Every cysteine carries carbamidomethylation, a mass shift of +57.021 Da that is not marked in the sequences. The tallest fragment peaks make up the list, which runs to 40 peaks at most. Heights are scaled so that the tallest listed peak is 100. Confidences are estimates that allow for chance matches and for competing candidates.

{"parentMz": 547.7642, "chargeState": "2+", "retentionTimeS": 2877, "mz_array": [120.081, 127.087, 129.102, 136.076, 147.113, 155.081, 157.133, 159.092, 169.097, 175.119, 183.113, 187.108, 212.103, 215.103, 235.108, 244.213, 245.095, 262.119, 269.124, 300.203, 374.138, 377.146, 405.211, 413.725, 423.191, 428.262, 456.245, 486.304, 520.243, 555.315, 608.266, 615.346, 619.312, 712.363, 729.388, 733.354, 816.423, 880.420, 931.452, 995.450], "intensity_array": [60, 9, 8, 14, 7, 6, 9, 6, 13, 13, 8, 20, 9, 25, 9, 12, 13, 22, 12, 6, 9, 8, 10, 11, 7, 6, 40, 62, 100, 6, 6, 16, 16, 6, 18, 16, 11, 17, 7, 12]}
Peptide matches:
1) VDFNVPM[+15.9949]EK 99%
Chemical formula: C48H75N11O16S; Mass error: +2.2 ppm; Intensity explained: 61%; Cleavages seen: 7 of 8; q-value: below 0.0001; Source protein: Phosphoglycerate kinase (EHI_188180, C4M192); Position in protein: 22-30; Species: Entamoeba histolytica
Annotated peaks:
147.113  y1
423.191  y3
520.243  y4
619.312  y5
733.354  y6
880.420  y7
995.450  y8
215.103  b2
129.102  y1-H2O
456.245  y4-CH4SO
555.315  y5-CH4SO
816.423  y7-CH4SO
931.452  y8-CH4SO
187.108  a2
245.095  internal PM[+15.9949]
262.119  internal FN
374.138  internal PM[+15.9949]E
377.146  internal DFN
120.081  F immonium

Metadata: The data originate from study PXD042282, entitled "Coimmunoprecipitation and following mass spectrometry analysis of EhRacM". The material is from Entamoeba histolytica HM-1:IMSS. Recorded for this sample: strain: HM-1:IMSS; material: trophozoites; genotype: HA-EhRacM overexpression; treatment: DSP crosslinking; medium: BIS medium; extract: anti-HA co-immunoprecipitation eluate. Enzyme used for proteolysis: trypsin. Measured on Orbitrap Fusion Lumos.